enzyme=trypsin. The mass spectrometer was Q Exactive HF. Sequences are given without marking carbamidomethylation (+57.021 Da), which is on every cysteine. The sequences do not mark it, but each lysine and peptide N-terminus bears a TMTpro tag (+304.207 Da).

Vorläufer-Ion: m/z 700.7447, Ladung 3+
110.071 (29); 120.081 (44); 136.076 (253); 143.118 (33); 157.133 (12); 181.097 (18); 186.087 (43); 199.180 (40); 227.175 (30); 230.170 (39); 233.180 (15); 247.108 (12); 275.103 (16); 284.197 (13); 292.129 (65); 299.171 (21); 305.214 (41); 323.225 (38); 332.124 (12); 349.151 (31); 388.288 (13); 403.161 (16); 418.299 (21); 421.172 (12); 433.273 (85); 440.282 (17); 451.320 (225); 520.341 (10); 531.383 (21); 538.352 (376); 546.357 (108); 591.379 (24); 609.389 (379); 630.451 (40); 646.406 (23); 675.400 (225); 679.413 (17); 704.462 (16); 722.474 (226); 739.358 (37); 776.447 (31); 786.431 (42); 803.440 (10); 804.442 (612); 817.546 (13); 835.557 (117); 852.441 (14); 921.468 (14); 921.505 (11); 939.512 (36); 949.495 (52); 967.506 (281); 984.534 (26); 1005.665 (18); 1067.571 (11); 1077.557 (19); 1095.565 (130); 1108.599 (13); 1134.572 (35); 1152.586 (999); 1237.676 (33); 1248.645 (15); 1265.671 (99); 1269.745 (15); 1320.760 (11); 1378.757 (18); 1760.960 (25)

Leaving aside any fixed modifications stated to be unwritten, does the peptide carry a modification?
No modification to report.

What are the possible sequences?
QLEEYQGILLASK, 0.99

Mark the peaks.
451.320 [y1], 538.352 [y2], 609.389 [y3], 722.474 [y4], 835.557 [y5], 1005.665 [y7], 433.273 [b1], 546.357 [b2], 675.400 [b3], 804.442 [b4], 967.506 [b5], 1095.565 [b6], 1152.586 [b7], 1265.671 [b8], 1378.757 [b9], 520.341 [y2-H2O], 591.379 [y3-H2O], 704.462 [y4-H2O], 817.546 [y5-H2O], 786.431 [b4-H2O], 949.495 [b5-H2O], 1077.557 [b6-H2O], 1134.572 [b7-H2O], 1248.645 [b8-NH3], 776.447 [a4], 939.512 [a5], 1067.571 [a6], 1237.676 [a8], 186.087 [int. QG], 199.180 [int. IL-CO], 227.175 [int. IL], 284.197 [int. GIL], 292.129 [int. YQ], 299.171 [int. QGI], 349.151 [int. YQG], 403.161 [int. EYQ-H2O], 421.172 [int. EYQ], 136.076 [imm(Y)], 305.214 [tag ion]

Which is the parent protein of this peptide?
protein-serine/threonine phosphatase (Ssh2, A0ABK0L091), residues 465 to 477.

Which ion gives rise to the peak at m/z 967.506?
The peak at m/z 967.506 comes from b5, that is, the first 5 residues (QLEEY), charge 1+.

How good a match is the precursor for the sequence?
The calculated m/z is 700.7447, so the error is 0.0 ppm.